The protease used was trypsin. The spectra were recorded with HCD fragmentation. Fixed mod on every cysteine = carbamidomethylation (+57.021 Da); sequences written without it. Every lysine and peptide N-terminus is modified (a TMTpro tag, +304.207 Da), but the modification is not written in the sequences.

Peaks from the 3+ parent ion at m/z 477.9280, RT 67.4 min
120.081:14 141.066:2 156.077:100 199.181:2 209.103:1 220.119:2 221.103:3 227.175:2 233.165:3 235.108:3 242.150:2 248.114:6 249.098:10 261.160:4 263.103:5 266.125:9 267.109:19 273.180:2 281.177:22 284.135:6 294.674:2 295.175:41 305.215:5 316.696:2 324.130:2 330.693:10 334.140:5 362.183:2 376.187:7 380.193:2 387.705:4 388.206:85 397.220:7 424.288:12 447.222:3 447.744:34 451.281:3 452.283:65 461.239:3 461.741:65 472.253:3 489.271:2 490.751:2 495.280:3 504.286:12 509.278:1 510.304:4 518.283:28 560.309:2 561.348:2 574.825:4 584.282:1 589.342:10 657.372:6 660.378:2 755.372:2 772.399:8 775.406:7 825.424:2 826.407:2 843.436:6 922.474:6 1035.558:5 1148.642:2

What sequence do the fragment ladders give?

The precursor appears at m/z 477.9280 with charge 3+; its neutral mass is 1430.762 Da.

y series, C-terminal end first, starting from the mass of water plus a proton (19.018):
y1 156.077: +137.059 = H
y2 284.135: +128.058 = Q
y3 397.220: +113.085 = L/I
y4 510.304: +113.084 = L/I
y5 657.372: +147.068 = F
y6 772.399: +115.027 = D
y7 843.436: +71.037 = A
What is left from the last y ion to MH+: 588.33 = possibly F + H, after taking off the terminal +304.21 (order not shown)

b series | from N-terminus | start H+ (1.007):
b1 452.283: +451.276 = F with the terminal +304.21
b2 589.342: +137.059 = H
b3 660.378: +71.036 = A
b4 775.406: +115.028 = D
b5 922.474: +147.068 = F
b6 1035.558: +113.084 = L/I
b7 1148.642: +113.084 = L/I
(MH+ - H2O) less the final b ion: 265.12 = possibly H + Q (order not shown)

Peptide matched to the spectrum: FHADFLLQH, computed mass 1430.763 Da. These steps cannot tell L from I.

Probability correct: 99%
Identified fragments: 156.08: y1; 284.14: y2; 397.22: y3; 510.30: y4; 657.37: y5; 772.40: y6; 843.44: y7; 490.75: y8 2+; 452.28: b1; 589.34: b2; 295.18: b2 2+; 660.38: b3; 330.69: b3 2+; 775.41: b4; 388.21: b4 2+; 922.47: b5; 461.74: b5 2+; 1035.56: b6; 518.28: b6 2+; 1148.64: b7; 574.83: b7 2+; 266.13: y2-H2O; 267.11: y2-NH3; 380.19: y3-NH3; 755.37: y6-NH3; 825.42: y7-H2O; 826.41: y7-NH3; 509.28: b6-H2O 2+; 424.29: a1; 561.35: a2; 472.25: precursor-NH3 3+; 199.18: int LL-CO; 209.10: int HA; 227.18: int LL; 233.17: int FL-CO; 235.11: int DF-CO; 242.15: int LQ; 261.16: int FL; 263.10: int DF; 324.13: int HAD; 334.14: int ADF; 376.19: int DFL; 447.22: int ADFL; 489.27: int DFLL; 120.08: immonium F; 305.22: intact tag